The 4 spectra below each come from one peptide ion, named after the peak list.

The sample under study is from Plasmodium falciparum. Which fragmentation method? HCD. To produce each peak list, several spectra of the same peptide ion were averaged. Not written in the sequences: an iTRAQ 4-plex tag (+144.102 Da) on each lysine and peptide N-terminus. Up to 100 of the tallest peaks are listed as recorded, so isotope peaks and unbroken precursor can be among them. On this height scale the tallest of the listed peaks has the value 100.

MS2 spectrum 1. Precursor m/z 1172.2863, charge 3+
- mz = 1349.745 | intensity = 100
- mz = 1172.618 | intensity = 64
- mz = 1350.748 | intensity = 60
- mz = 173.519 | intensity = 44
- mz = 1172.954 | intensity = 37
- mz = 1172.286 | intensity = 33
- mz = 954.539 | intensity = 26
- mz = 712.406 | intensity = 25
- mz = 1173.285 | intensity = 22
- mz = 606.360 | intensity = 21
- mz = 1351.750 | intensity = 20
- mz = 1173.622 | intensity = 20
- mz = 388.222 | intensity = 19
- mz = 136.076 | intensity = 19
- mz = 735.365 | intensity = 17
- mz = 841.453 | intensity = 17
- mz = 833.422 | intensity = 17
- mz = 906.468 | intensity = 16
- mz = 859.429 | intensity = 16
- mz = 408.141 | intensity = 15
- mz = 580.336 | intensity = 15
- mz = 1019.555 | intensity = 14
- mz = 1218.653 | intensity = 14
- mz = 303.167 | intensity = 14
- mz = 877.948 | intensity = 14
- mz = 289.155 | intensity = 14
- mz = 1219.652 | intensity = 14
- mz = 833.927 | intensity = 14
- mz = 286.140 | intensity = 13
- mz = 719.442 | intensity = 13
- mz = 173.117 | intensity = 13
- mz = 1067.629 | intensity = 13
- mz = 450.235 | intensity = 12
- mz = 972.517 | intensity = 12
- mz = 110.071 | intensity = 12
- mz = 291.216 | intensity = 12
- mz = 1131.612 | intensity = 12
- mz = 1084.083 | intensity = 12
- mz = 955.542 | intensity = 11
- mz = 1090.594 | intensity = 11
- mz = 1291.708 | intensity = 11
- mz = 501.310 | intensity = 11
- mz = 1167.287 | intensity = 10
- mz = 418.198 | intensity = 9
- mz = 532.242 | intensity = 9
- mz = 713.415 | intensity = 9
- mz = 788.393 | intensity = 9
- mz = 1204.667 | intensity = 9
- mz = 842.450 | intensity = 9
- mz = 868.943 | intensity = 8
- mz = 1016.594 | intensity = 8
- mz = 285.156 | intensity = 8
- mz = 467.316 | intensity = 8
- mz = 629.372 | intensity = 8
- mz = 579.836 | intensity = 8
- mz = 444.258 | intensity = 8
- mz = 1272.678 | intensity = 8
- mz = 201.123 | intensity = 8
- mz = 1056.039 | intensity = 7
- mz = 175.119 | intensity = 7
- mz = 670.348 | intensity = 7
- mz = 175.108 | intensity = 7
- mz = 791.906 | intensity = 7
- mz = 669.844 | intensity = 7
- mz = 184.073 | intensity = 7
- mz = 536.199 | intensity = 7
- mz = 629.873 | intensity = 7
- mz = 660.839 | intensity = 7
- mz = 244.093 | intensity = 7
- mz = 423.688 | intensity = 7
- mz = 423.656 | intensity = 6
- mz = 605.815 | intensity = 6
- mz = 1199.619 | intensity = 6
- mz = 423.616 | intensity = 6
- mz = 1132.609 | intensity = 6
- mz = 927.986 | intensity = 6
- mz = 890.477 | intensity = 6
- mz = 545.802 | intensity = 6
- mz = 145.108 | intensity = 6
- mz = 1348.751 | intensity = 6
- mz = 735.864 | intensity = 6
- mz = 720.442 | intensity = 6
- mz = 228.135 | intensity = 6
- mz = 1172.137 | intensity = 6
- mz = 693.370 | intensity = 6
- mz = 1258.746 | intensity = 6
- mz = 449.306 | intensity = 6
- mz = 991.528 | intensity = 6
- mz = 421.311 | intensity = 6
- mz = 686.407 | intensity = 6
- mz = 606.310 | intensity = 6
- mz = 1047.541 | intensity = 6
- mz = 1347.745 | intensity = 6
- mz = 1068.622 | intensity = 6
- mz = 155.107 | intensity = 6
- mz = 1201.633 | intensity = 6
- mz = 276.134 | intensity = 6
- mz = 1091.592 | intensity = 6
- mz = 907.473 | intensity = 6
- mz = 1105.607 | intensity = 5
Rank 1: EGISQEALHTQMLTAVQEISHLIEPLANAAR
Confidence in the match: almost certain, 99%
Mods: only the fixed ones
Theoretical neutral mass: 3513.8372 Da
Residues the ladder does not order: E1-I3, S4-E6, H9-T10, T14-A15, V16-E18, S20-H21, P25-A30
Marked peaks: H immonium = 110.071, intact tag = 145.108, y1 = 175.119, b3 = 444.258, b10++ = 605.815, b10++ isotope = 606.310, b11-H2O++ = 660.839, b11++ = 669.844, b11++ isotope = 670.348, y7 = 712.406, y7 isotope = 713.415, b12++ = 735.365, b12++ isotope = 735.864, b6 = 788.393, b13++ = 791.906, b14-H2O++ = 833.422, b14-H2O++ isotope = 833.927, y8 = 841.453, y8 isotope = 842.450, b7 = 859.429, b15-H2O++ = 868.943, b15++ = 877.948, y9 = 954.539, y9 isotope = 955.542, b8 = 972.517, b18++ = 1056.039, y10 = 1067.629, y10 isotope = 1068.622, precursor+++ = 1172.286, precursor+++ isotope = 1172.618, precursor+++ 2nd isotope = 1172.954, precursor+++ 3rd isotope = 1173.285, y12 = 1291.708

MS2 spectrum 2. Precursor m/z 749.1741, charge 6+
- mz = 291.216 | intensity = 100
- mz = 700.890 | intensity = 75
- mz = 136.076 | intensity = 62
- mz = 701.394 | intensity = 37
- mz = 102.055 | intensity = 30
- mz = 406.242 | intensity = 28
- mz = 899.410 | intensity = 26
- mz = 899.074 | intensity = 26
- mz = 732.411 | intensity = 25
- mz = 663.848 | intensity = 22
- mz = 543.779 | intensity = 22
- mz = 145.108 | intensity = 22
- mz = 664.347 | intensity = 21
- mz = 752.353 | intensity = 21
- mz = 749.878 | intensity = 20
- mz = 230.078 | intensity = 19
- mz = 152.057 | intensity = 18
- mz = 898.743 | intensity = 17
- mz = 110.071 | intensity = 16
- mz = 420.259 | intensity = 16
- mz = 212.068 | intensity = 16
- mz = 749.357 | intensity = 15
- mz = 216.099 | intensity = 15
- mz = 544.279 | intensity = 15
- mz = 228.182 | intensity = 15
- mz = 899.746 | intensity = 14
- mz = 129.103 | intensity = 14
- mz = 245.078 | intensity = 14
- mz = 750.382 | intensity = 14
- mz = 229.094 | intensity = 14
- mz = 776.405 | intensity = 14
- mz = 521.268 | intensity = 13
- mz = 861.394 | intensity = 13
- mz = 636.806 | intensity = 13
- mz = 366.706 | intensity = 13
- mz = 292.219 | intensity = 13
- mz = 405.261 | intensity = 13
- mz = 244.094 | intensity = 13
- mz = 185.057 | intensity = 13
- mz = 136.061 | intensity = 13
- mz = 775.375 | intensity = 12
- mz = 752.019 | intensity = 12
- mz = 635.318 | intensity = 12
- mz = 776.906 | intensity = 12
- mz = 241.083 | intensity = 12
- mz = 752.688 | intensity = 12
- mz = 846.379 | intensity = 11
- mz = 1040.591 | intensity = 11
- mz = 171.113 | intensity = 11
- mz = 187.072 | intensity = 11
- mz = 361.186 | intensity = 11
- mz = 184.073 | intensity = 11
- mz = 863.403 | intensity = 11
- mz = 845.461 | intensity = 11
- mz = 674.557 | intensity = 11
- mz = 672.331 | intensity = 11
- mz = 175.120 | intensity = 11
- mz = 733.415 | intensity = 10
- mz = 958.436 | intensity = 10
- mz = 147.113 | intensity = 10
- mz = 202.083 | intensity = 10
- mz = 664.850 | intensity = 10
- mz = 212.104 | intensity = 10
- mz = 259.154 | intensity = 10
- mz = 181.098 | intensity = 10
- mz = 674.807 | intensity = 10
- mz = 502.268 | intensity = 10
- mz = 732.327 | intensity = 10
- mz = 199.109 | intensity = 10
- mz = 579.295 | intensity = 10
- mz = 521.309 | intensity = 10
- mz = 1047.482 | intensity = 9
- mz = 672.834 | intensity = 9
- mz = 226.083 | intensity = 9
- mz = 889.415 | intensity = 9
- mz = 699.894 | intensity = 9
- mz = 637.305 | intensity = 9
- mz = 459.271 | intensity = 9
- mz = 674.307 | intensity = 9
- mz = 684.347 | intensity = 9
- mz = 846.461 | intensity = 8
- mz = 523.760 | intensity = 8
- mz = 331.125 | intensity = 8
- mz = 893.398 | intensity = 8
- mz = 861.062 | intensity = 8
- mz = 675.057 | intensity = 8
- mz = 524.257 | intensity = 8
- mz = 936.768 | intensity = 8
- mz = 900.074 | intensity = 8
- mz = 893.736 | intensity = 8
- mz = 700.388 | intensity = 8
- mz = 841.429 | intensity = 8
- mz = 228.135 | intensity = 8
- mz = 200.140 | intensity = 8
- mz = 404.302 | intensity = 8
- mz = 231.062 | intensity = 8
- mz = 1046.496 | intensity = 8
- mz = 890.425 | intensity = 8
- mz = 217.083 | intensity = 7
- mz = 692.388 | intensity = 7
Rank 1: DNNDGKNPEHNDDNNKPNDNLTNDEPTYNNNDDK
Confidence in the match: highly likely, 90%
Mods: only the fixed ones
Theoretical neutral mass: 4489.0010 Da
Residues the ladder does not order: D1-N7, P8-E9, H10-K16, P17-N20, L21-Y28
Marked peaks: E immonium = 102.055, H immonium = 110.071, Y immonium = 136.076, intact tag = 145.108, y1 = 291.216, y1 isotope = 292.219, TND internal = 331.125, y2 = 406.242, y3 = 521.268, b7++ = 523.760, b7++ isotope = 524.257, y4 = 635.318, b9++ = 636.806, b9++ isotope = 637.305, y5-NH3 = 732.327, b16+++ = 752.019, b16+++ isotope = 752.353, b16+++ 2nd isotope = 752.688, y6-NH3 = 846.379, y6 = 863.403, b20+++ = 898.743, b20+++ isotope = 899.074, b20+++ 2nd isotope = 899.410, b20+++ 3rd isotope = 899.746

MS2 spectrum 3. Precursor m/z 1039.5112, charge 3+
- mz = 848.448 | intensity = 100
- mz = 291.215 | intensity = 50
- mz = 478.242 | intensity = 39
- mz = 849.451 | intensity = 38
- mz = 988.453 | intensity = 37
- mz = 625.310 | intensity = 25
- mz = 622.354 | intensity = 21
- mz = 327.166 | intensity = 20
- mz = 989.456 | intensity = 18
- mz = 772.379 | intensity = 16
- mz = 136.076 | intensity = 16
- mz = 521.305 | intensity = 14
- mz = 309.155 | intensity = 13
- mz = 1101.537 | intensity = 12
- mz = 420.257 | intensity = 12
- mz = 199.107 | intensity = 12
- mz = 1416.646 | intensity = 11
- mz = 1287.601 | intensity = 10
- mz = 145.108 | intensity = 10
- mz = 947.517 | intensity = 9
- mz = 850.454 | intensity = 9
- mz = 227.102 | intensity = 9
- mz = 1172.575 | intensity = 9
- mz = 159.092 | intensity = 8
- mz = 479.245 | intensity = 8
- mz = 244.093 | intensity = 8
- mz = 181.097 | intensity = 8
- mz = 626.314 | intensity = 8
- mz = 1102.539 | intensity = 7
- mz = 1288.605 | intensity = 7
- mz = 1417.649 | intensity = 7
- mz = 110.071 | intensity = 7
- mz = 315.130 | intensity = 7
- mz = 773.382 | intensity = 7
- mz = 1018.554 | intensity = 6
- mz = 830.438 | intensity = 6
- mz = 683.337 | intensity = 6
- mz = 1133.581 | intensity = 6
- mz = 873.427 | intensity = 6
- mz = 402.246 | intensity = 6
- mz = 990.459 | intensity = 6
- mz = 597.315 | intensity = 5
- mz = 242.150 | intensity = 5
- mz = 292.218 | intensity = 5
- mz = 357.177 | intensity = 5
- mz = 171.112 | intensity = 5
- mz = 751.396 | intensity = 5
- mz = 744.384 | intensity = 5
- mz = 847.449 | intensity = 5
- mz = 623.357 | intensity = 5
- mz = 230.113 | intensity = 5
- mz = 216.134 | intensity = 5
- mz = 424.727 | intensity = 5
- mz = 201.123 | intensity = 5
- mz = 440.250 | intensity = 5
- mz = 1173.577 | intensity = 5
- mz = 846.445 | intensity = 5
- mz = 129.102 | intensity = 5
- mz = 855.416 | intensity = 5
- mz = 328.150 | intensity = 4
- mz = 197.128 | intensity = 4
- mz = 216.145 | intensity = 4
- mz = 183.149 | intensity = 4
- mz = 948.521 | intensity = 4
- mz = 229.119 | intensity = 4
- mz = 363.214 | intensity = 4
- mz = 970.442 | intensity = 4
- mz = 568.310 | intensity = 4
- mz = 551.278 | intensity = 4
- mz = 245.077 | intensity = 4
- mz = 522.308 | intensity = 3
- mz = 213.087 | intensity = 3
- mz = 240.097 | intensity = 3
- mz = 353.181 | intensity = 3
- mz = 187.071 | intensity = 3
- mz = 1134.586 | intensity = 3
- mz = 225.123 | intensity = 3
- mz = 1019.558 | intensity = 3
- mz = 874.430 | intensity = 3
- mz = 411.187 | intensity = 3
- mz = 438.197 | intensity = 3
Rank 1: AFDFFTDLADEPTQLQDAVPETTEK
Confidence in the match: almost certain, 99%
Mods: only the fixed ones
Theoretical neutral mass: 3115.5117 Da
Residues the ladder does not order: P12-Q16
Marked peaks: intact tag = 145.108, AV internal = 171.112, PT-H2O internal = 181.097, AD internal = 187.071, VP internal = 197.128, PT internal = 199.107, DL-CO internal = 201.123, b1 = 216.145, EP internal = 227.102, DL internal = 229.119, TQ internal = 230.113, QL internal = 242.150, QD internal = 244.093, DE internal = 245.077, y1 = 291.215, y1 isotope = 292.218, PTQ-H2O internal = 309.155, QDA internal = 315.130, PTQ internal = 327.166, EPT internal = 328.150, LQD internal = 357.177, b2 = 363.214, y2-H2O = 402.246, y2 = 420.257, y6++ = 424.727, PTQL internal = 440.250, b3 = 478.242, b3 isotope = 479.245, y3 = 521.305, y3 isotope = 522.308, PTQLQ internal = 568.310, a4 = 597.315, y4 = 622.354, y4 isotope = 623.357, b4 = 625.310, b4 isotope = 626.314, PTQLQD internal = 683.337, a5 = 744.384, y5 = 751.396, b5 = 772.379, b5 isotope = 773.382, y6-H2O = 830.438, y6 = 848.448, y6 isotope = 849.451, y6 2nd isotope = 850.454, b6-H2O = 855.416, b6 = 873.427, b6 isotope = 874.430, y7 = 947.517, y7 isotope = 948.521, b7-H2O = 970.442, b7 = 988.453, b7 isotope = 989.456, b7 2nd isotope = 990.459, y8 = 1018.554, y8 isotope = 1019.558, b8 = 1101.537, b8 isotope = 1102.539, y9 = 1133.581, y9 isotope = 1134.586, b9 = 1172.575, b9 isotope = 1173.577, b10 = 1287.601, b10 isotope = 1288.605, b11 = 1416.646, b11 isotope = 1417.649

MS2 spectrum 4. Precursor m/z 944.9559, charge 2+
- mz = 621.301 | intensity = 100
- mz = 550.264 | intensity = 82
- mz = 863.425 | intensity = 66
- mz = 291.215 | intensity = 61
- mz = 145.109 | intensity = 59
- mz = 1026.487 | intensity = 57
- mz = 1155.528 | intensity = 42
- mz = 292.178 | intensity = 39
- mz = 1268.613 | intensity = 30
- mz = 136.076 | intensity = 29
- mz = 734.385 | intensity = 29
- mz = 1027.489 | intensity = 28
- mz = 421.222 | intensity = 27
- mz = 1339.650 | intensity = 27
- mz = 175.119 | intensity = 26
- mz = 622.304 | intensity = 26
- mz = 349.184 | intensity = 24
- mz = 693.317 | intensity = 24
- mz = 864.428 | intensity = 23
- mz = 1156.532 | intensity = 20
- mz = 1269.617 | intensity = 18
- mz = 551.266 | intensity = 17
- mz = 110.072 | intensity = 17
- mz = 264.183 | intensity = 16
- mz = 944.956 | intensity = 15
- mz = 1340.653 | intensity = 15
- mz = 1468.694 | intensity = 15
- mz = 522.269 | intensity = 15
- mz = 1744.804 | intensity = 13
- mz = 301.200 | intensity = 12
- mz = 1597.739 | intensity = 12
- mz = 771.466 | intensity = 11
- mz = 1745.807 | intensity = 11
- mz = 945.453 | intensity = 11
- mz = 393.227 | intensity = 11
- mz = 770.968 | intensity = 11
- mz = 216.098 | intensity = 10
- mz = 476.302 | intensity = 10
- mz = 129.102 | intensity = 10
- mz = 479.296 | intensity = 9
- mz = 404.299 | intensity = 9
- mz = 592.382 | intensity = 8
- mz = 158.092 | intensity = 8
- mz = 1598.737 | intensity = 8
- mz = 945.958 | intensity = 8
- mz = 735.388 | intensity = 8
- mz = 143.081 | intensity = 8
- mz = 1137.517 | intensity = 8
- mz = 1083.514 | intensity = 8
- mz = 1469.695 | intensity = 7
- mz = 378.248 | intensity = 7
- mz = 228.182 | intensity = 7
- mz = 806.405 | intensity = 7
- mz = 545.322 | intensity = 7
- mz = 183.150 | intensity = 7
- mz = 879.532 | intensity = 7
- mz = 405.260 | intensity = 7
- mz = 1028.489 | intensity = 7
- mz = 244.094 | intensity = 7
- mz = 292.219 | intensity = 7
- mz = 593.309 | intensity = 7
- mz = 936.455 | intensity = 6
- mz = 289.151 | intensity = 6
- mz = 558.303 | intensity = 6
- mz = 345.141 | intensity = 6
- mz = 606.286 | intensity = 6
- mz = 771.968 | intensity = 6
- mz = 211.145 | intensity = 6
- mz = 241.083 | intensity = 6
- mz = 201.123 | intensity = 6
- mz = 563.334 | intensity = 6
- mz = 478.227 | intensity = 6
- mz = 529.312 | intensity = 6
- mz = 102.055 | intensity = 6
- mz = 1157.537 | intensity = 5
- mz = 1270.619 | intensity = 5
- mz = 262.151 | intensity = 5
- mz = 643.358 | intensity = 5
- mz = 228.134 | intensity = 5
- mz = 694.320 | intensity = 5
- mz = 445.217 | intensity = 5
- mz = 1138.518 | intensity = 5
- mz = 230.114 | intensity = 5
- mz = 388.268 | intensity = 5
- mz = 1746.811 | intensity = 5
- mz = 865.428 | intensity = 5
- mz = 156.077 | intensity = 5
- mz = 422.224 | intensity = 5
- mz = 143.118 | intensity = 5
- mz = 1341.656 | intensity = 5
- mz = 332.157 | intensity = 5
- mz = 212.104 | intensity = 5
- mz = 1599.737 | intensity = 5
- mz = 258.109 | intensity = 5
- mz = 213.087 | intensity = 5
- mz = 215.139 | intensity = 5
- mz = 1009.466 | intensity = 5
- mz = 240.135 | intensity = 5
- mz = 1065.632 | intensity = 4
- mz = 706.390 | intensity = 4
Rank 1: FEEALEYGISQESSR
Confidence in the match: almost certain, 99%
Mods: only the fixed ones
Theoretical neutral mass: 1887.8972 Da
Residues the ladder does not order: none
Marked peaks: E immonium = 102.055, Y immonium = 136.076, intact tag = 145.109, y1-NH3 = 158.092, y1 = 175.119, IS internal = 201.123, SQ internal = 216.098, QE-CO internal = 230.114, QE internal = 258.109, y2 = 262.151, a1 = 264.183, b1 = 292.178, y3-NH3 = 332.157, SQE internal = 345.141, y3 = 349.184, a2 = 393.227, b2 = 421.222, b2 isotope = 422.224, y4 = 478.227, a3 = 522.269, b3 = 550.264, b3 isotope = 551.266, a4 = 593.309, y5 = 606.286, b4 = 621.301, b4 isotope = 622.304, y6 = 693.317, y6 isotope = 694.320, a5 = 706.390, b5 = 734.385, b5 isotope = 735.388, y7 = 806.405, b6 = 863.425, b6 isotope = 864.428, b6 2nd isotope = 865.428, precursor++ = 944.956, precursor++ isotope = 945.453, precursor++ 2nd isotope = 945.958, y9-NH3 = 1009.466, b7 = 1026.487, b7 isotope = 1027.489, b7 2nd isotope = 1028.489, b8 = 1083.514, y10-H2O = 1137.517, y10-H2O isotope = 1138.518, y10 = 1155.528, y10 isotope = 1156.532, y10 2nd isotope = 1157.537, y11 = 1268.613, y11 isotope = 1269.617, y11 2nd isotope = 1270.619, y12 = 1339.650, y12 isotope = 1340.653, y12 2nd isotope = 1341.656, y13 = 1468.694, y13 isotope = 1469.695, y14 = 1597.739, y14 isotope = 1598.737, y14 2nd isotope = 1599.737